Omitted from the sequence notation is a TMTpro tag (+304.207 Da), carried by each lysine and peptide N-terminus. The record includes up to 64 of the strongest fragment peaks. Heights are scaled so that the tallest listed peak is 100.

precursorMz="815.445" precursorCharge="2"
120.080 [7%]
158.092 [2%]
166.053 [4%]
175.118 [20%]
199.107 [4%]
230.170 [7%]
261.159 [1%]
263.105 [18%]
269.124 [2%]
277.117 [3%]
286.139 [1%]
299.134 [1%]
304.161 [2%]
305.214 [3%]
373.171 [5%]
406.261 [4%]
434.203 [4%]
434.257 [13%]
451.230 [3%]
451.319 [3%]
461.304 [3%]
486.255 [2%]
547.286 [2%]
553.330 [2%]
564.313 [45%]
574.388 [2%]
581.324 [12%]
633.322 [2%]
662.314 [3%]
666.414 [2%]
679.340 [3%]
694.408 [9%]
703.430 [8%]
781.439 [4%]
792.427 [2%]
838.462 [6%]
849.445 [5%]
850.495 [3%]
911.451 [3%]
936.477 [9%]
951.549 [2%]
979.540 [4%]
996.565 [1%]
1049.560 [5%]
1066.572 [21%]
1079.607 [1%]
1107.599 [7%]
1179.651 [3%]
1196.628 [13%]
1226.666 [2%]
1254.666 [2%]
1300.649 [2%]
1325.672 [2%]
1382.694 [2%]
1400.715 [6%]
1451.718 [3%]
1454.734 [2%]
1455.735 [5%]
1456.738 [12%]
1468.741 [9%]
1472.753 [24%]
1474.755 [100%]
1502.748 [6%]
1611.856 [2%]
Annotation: y1 +R 175.118 | y2 +E 304.161 | y3 +F 451.230 | y4 +I 564.313 | y5 +D 679.340 | y6 +L 792.427 | y7 +G 849.445 | y8 +S 936.477 | y9 +I 1049.560 | y10 +F 1196.628 | b1 +E 434.257 | b2 +F 581.324 | b3 +I 694.408 | b4 +S 781.439 | b5 +G 838.462 | b6 +L 951.549 | b7 +D 1066.572 | b8 +I 1179.651 | y1-17 158.092 | y3-17 434.203 | y4-17 547.286 | y5-17 662.314 | a1 406.261 | a2 553.330 | a3 666.414 | internal-FI 261.159 | internal-FE 277.117 | internal-GLD 286.139 | internal-SGLD 373.171 | imm F 120.080 | tag ion 305.214
Best match: EFISGLDIFER (99%)
Modified residues: only the fixed ones
Molecular formula: C69[13C]7H117N15[15N]2O22
Theoretical neutral mass: 1628.8735 Da
Matched intensity: 46%
Protein match: Titin (Ttn, A2ASS6)
Species: Mus musculus
Residues the ladder does not order: none

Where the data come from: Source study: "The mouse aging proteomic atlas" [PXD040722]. This sample is of Mus musculus origin. Recorded for this sample: strain: C57BL/6J; genotype: wild type; mixed in run: ages 6, 15, 24 and 30 months. Digestion protease: trypsin. Data acquired on Orbitrap Fusion Lumos.